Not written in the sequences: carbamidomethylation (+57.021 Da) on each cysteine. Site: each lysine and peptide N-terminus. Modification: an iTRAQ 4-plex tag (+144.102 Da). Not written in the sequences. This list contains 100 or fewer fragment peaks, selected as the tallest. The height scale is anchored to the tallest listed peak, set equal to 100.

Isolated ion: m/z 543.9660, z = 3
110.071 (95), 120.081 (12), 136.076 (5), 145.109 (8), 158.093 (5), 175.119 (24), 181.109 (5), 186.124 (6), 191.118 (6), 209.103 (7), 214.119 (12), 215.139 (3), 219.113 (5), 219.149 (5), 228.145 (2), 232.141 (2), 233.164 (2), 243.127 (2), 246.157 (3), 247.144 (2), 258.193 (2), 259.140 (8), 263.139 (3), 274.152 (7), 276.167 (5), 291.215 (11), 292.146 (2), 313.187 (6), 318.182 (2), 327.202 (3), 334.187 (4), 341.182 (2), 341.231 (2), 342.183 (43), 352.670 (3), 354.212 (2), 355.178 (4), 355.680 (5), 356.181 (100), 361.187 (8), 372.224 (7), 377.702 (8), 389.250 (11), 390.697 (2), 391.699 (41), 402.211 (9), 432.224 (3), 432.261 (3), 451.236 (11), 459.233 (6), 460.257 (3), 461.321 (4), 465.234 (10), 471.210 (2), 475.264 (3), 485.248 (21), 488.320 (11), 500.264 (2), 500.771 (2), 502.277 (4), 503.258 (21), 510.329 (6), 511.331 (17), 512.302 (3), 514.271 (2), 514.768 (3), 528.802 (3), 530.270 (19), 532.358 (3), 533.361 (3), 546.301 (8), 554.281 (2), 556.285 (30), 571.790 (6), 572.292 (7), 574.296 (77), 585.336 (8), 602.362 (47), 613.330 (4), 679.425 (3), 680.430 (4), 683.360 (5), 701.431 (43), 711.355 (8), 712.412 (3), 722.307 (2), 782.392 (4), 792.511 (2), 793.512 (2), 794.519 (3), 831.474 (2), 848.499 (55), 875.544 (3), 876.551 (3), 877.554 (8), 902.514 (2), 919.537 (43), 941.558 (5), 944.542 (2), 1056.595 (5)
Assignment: EQTAHAFVNVLTR (99%)
Mods: only the fixed ones; Monoisotopic mass: 1628.8756 Da; Precursor error: +0.3 ppm; Intensity explained: 78%; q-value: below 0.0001; Taxon: Mus musculus; Precursor neutral mass: 1628.876 Da
What each peak is: {"y1": 175.119, "y2": 276.167, "y3": 389.250, "y4": 488.320, "y5": 602.362, "y6": 701.431, "y7": 848.499, "y8": 919.537, "y9": 1056.595, "y9++": 528.802, "b1": 274.152, "b2": 402.211, "b3": 503.258, "b4": 574.296, "b5": 711.355, "b5++": 356.181, "b6": 782.392, "b6++": 391.699, "b7++": 465.234, "b8++": 514.768, "b9++": 571.790, "y1-NH3": 158.093, "y2-NH3": 259.140, "y3-NH3": 372.224, "y3-H2O++": 186.124, "y5-NH3": 585.336, "y7-NH3": 831.474, "y8-NH3": 902.514, "b3-H2O": 485.248, "b4-H2O": 556.285, "a1": 246.157, "a3": 475.264, "a4": 546.301, "a5": 683.360, "internal AH-CO": 181.109, "internal AF-CO": 191.118, "internal AH": 209.103, "internal VN": 214.119, "internal LT": 215.139, "internal AF": 219.113, "internal FV-CO": 219.149, "internal FV": 247.144, "internal VNV": 313.187, "internal AFV": 318.182, "internal NVL": 327.202, "internal FVN": 361.187, "internal AFVN": 432.224, "internal FVNV": 460.257, "immonium H": 110.071, "immonium F": 120.081, "tag ion": 145.109, "b9++ isotope": 572.292}

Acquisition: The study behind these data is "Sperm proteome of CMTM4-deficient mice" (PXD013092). organism=Mus musculus. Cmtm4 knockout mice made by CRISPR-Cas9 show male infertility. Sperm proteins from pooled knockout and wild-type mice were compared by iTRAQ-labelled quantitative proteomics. Digestion: trypsin. Measurements were performed with Q Exactive as the instrument.